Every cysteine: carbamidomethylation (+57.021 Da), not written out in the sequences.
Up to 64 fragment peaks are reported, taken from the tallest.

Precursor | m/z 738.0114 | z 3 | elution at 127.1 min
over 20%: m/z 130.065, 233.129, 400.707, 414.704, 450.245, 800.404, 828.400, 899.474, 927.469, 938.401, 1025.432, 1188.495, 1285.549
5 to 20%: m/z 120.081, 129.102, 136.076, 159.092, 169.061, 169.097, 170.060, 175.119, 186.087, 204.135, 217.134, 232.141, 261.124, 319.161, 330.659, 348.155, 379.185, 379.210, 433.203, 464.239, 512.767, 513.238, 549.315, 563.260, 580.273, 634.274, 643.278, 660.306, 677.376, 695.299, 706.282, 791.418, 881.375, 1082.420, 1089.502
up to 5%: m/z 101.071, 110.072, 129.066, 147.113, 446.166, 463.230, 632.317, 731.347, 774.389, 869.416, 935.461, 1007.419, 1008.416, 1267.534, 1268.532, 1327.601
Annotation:
- y1, 147.113
- y2, 204.135
- y3, 319.161
- y4, 433.203
- y5, 580.273
- y6, 695.299
- y6++, 348.155
- y7, 881.375
- y8, 938.401
- y9, 1025.432
- y10, 1188.495
- y11, 1285.549
- y11++, 643.278
- b5, 513.238
- b6, 660.306
- b6++, 330.659
- b7++, 379.185
- b8, 828.400
- b8++, 414.704
- b9, 927.469
- b9++, 464.239
- b10++, 512.767
- y1-H2O, 129.102
- y9-H2O, 1007.419
- y11-H2O, 1267.534
- y11-NH3, 1268.532
- y11-H2O++, 634.274
- a6, 632.317
- a8, 800.404
- a9, 899.474
- int PA, 169.097
- int PY-CO, 233.129
- int PY, 261.124
- int SGWD, 446.166
- int PYSGWD, 706.282
- Imm-F, 120.081
- Imm-Y, 136.076
- Imm-W, 159.092
- y9-H2O isotope, 1008.416
Suggested sequence: PGSRDFPAVPYSGWDFNDGK (secure)
Formula: C101H138N26O31; Calculated monoisotopic mass: 2211.0021 Da; Precursor error: +4.6 ppm; Share of listed intensity explained: 78%; Residues the ladder does not order: P1-D5

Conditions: Origin (species): Homo sapiens. The fragments were produced by HCD.